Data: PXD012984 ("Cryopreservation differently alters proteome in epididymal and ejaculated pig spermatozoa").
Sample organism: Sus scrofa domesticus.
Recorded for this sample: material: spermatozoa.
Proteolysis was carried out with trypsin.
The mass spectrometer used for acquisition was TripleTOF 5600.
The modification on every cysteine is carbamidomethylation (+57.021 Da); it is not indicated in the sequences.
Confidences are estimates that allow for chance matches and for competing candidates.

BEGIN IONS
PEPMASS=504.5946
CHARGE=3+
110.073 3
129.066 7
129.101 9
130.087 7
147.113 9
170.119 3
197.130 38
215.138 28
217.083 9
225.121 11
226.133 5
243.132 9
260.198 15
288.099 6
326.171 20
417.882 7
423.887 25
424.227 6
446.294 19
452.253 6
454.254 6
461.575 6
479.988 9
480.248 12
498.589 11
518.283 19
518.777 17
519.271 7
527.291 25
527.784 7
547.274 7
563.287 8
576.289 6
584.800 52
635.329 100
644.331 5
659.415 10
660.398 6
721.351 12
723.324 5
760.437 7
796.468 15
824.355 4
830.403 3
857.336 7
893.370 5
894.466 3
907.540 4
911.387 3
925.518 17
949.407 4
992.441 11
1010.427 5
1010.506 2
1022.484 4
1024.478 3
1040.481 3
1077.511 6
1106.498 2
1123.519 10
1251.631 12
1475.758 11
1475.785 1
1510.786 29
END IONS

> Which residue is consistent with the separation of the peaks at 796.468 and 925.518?
The gap comes to 129.050. The residue that fits is glutamate (E), residue mass 129.043.

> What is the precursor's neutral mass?
1510.762 Da [(m/z − 1.00728) × 3].

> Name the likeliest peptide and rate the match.
EITDQEHNVSVLK (99%)

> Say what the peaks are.
110.073 Imm-H, 129.101 y1-H2O, 130.087 y1-NH3, 147.113 y1, 215.138 a2, 217.083 internal-TD, 225.121 b2-H2O, 243.132 b2, 260.198 y2, 326.171 b3-H2O, 423.887 y11+++, 446.294 y4, 454.254 y8-H2O++, 498.589 p-H2O+++, 518.283 y9-H2O++, 518.777 y9-NH3++, 527.291 y9++, 576.289 y10-NH3++, 584.800 y10++, 635.329 y11++, 659.415 y6, 796.468 y7, 925.518 y8, 949.407 b8-H2O, 1251.631 y11-H2O